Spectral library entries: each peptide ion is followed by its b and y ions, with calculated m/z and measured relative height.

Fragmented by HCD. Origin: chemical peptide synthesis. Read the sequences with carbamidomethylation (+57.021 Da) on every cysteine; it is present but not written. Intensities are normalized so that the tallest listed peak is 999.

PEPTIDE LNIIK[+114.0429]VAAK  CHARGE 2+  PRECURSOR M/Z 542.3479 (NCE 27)
228.134|999 [b2]
743.477|889 [y6]
856.561|699 [y7]
630.393|579 [y5]
341.218|330 [b3]
970.604|200 [y8]
388.255|170 [y4]
428.784|170 [y7 2+]
485.806|140 [y8 2+]
218.150|120 [y2]
289.187|110 [y3]
147.113|80 [y1]
454.302|50 [b4]
866.546|50 [b7]
696.440|40 [b5]
372.242|30 [y6 2+]
795.509|30 [b6]
937.583|30 [b8]

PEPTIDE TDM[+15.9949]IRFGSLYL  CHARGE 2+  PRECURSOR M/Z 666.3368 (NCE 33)
855.472|999 [y7]
364.117|599 [b3]
968.556|300 [y8]
217.082|100 [b2]
477.201|70 [b4]
558.299|20 [y9 2+]
1115.592|20 [y9]

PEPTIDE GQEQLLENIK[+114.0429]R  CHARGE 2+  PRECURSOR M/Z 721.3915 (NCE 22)
886.510|999 [y6]
773.426|879 [y5]
999.595|500 [y7]
628.852|470 [y9 2+]
644.384|460 [y4]
556.273|370 [b5]
175.119|310 [y1]
669.357|300 [b6]
1127.653|270 [y8]
417.257|260 [y2]
186.087|230 [b2]
1267.664|220 [b10]
1256.696|200 [y9]
798.399|190 [b7]
443.188|170 [b4]
315.130|160 [b3]
692.881|140 [y10 2+]
530.341|120 [y3]
564.330|120 [y8 2+]
1025.526|120 [b9]
912.442|70 [b8]

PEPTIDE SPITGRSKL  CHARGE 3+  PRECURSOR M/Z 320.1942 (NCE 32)
661.399|999 [y6]
560.352|260 [y5]
331.203|150 [y6 2+]
774.483|130 [y7]
132.102|70 [y1]
185.092|50 [b2]
387.745|50 [y7 2+]
260.197|20 [y2]
306.677|20 [b6 2+]
347.229|20 [y3]
503.330|10 [y4]

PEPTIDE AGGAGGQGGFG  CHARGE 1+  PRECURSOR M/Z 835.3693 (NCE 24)
760.337|999 [b10]
499.226|969 [b7]
579.252|569 [y7]
707.311|440 [y9]
613.269|380 [b9]
465.209|360 [y5]
522.231|340 [y6]
556.247|310 [b8]
371.167|200 [b6]
650.289|170 [y8]
314.146|140 [b5]
764.332|110 [y10]
257.124|70 [b4]
337.151|70 [y4]
186.087|40 [b3]
223.108|20 [y2]
280.129|10 [y3]

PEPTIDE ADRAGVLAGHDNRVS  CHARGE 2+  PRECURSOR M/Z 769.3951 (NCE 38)
475.262|999 [y4]
1063.528|500 [b11]
676.363|481 [y13 2+]
667.340|389 [b13 2+]
855.407|204 [y8]
343.172|185 [b3]
811.442|166 [b9]
968.491|166 [y9]
1195.618|166 [y12]
784.370|148 [y7]
532.268|130 [b11 2+]
1124.581|130 [y11]
754.421|111 [b8]
589.289|92 [b12 2+]
683.383|92 [b7]
570.299|74 [b6]
590.289|74 [y5]
187.071|55 [b2]
716.874|55 [b14 2+]
727.348|55 [y6]
948.501|55 [b10]
361.219|37 [y3]
414.210|37 [b4]
428.207|37 [y8 2+]
474.754|37 [b10 2+]
484.749|37 [y9 2+]
1067.559|37 [y10]
1177.571|37 [b12]
471.231|19 [b5]
598.313|19 [y12 2+]
733.877|19 [y14 2+]

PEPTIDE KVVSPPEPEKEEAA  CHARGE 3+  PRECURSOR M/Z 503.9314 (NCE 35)
387.187|999 [y7 2+]
511.324|979 [b5]
414.271|889 [b4]
773.368|689 [y7]
737.419|190 [b7]
547.272|180 [y5]
327.239|140 [b3]
161.092|120 [y2]
256.166|120 [b5 2+]
676.315|110 [y6]
304.692|60 [b6 2+]
548.761|50 [y10 2+]
228.171|30 [b2]
675.351|30 [b12 2+]
999.463|30 [y9]
710.870|20 [b13 2+]
902.410|20 [y8]
419.177|10 [y4]
608.377|10 [b6]